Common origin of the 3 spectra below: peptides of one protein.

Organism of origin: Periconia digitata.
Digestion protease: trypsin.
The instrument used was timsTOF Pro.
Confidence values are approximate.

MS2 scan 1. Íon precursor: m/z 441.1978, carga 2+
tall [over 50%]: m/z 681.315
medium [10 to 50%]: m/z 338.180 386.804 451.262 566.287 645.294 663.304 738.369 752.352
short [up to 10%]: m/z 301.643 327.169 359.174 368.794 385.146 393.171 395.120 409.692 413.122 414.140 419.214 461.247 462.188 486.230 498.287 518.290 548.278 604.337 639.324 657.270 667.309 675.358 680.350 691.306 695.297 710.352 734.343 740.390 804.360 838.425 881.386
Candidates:
#1 EADDLYR, 0.99
Annotated peaks: 681.32 is y5 | 566.29 is y4 | 338.18 is y2 | 451.26 is y3 | 752.35 is y6 | 663.30 is y5-H2O | 548.28 is y4-H2O | 734.34 is y6-H2O

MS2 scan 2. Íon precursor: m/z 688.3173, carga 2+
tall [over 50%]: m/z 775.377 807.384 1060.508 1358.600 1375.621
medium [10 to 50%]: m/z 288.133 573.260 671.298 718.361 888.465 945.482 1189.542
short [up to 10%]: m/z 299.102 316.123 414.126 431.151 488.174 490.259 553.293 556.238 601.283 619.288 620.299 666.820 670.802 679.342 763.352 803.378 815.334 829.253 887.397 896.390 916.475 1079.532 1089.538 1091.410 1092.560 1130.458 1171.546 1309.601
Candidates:
#1 WEDGLGVEDEVK, 0.99
Annotated peaks: 1060.51 is y10 | 1375.62 is precursor | 775.38 is y7 | 945.48 is y9 | 1189.54 is y11 | 888.47 is y8 | 718.36 is y6 | 288.13 is a2 | 619.29 is y5 | 316.12 is b2 | 1171.55 is y11-H2O | 431.15 is b3 | 488.17 is b4 | 601.28 is y5-H2O | 1130.46 is b10

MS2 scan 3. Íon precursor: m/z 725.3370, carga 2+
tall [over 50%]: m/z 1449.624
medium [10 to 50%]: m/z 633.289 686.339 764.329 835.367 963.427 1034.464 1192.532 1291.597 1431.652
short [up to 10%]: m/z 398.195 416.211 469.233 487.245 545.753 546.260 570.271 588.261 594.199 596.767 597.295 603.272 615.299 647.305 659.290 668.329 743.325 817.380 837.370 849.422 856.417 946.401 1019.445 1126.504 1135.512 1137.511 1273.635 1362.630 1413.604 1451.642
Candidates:
#1 SAVGTAQAMSGDQAR, 0.99
Annotated peaks: 764.33 is y7 | 963.43 is y9 | 835.37 is y8 | 633.29 is y6 | 1291.60 is y13 | 1034.46 is y10 | 1192.53 is y12 | 686.34 is b8 | 546.26 is y5 | 668.33 is b8-H2O | 597.30 is b7-H2O | 469.23 is b6-H2O | 615.30 is b7 | 1135.51 is y11 | 946.40 is y9-NH3 | 596.77 is y12 2+ | 416.21 is b5 | 487.25 is b6 | 817.38 is b9 | 588.26 is y12-NH3 2+ | 1362.63 is y14 | 398.20 is b5-H2O

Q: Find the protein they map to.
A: Actin cytoskeleton-regulatory complex protein PAN1 (PDIGIT_LOCUS14831, A0A9W4XWY8).

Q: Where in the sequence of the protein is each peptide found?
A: SAVGTAQAMSGDQAR (172-186), EADDLYR (647-653), WEDGLGVEDEVK (830-841).

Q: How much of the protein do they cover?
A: Coverage by residue: 34 of 1402 (2%).